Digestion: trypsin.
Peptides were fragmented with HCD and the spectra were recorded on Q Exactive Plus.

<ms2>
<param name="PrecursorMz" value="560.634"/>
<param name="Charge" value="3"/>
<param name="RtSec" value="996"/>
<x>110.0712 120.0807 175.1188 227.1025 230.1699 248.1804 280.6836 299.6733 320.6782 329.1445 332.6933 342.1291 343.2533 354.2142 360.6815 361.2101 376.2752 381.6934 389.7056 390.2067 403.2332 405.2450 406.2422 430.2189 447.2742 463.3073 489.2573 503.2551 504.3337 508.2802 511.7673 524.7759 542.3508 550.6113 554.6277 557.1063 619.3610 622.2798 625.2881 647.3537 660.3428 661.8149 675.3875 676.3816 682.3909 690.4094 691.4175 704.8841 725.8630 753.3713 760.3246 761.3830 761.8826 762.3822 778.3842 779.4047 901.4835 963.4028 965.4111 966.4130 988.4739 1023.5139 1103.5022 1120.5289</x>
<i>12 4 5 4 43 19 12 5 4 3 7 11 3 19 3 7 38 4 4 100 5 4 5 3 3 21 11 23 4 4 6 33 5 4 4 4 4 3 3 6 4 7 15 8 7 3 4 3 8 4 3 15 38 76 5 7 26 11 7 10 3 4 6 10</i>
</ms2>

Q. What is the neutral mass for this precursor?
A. 1678.880 Da, i.e. (m/z − 1.00728) × 3.

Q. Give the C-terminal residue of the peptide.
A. K (lysine).

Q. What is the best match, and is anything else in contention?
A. (tmt)-MFRDPEDPSK(tmt)
ID confidence: 0.99

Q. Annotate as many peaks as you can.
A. 120.0807 -> immonium F, 227.1025 -> int PE, 230.1699 -> tag ion, 280.6836 -> y3^2, 332.6933 -> b3^2, 342.1291 -> int DPE, 361.2101 -> b1, 376.2752 -> y1, 381.6934 -> b4-NH3^2, 390.2067 -> b4^2, 430.2189 -> b5-NH3^2, 463.3073 -> y2, 503.2551 -> b6^2, 508.2802 -> b2, 542.3508 -> y3-H2O, 554.6277 -> parent-H2O^3, 647.3537 -> b3-NH3, 660.3428 -> y9^2, 675.3875 -> y4, 762.3822 -> b4-NH3, 779.4047 -> b4, 901.4835 -> y6, 988.4739 -> b6-NH3, 1103.5022 -> b7-NH3, 1120.5289 -> b7